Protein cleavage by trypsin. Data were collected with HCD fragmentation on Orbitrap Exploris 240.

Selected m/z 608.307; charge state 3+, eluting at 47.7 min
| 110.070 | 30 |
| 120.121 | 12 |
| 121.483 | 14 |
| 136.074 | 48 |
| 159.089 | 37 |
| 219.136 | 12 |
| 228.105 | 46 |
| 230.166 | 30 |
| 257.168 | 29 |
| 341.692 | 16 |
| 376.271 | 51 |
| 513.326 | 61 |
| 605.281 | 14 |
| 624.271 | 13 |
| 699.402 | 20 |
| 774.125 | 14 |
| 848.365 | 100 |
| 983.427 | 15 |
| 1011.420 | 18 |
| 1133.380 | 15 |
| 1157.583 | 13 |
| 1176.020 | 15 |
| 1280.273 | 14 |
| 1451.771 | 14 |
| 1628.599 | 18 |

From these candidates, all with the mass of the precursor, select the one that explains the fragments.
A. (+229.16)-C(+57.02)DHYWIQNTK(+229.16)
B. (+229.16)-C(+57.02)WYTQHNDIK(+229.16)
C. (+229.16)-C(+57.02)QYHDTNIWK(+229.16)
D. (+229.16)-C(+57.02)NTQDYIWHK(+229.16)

Answer D: (+229.16)-C(+57.02)NTQDYIWHK(+229.16). Matched b and y ions by option: 1 for A, 1 for B, 1 for C and 7 for D.

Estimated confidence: near certain
Assignments: 376.27 = y1 +K(+229.16); 513.33 = y2 +H; 257.17 = y2++; 699.40 = y3 +W; 605.28 = b3 +(+229.16)-C(+57.02)NT; 848.37 = b5 +QD; 1011.42 = b6 +Y; 341.69 = y3-NH3++; 983.43 = a6; 110.07 = imm. H; 136.07 = imm. Y; 159.09 = imm. W; 230.17 = cleaved tag